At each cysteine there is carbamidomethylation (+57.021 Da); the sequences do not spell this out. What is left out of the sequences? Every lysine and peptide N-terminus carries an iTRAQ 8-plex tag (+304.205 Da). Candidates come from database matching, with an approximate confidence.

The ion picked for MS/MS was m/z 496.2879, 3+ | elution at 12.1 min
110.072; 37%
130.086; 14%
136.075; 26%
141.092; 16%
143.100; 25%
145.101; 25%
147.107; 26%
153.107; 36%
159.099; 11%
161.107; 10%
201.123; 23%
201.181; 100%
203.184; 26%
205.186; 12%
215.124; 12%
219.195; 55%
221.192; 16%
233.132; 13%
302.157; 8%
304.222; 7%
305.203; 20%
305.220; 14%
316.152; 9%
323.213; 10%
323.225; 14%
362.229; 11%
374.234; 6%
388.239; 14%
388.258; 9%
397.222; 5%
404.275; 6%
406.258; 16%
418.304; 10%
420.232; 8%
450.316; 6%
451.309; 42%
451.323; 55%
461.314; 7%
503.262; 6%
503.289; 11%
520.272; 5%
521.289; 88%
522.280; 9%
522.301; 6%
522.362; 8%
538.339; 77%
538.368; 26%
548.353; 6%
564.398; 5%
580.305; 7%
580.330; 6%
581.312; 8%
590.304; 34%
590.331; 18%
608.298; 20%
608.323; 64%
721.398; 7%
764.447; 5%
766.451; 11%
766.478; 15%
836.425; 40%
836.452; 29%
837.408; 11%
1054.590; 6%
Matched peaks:
451.323  y1
538.339  y2
766.451  y4
406.258  b1
521.289  b2
608.323  b3
721.398  b4
836.425  b5
590.304  b3-H2O
580.330  a3
Putative peptide: TDSIDLSK, confident, 99%
Modifications: only the fixed ones
Elemental formula: C50[13C]14H111N15[15N]2O22
Monoisotopic mass: 1485.8500 Da
Cleavages seen: 7 of 7
Residues whose order the peaks leave open: none

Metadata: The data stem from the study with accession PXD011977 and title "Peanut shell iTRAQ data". The analysed material came from Arachis hypogaea. Sample conditions: run type: fraction series; material: shell; extract: high-pH reversed-phase peptide fraction; itraq channels: mixed treatment conditions. The digest was prepared with trypsin. Data were collected on TripleTOF 5600.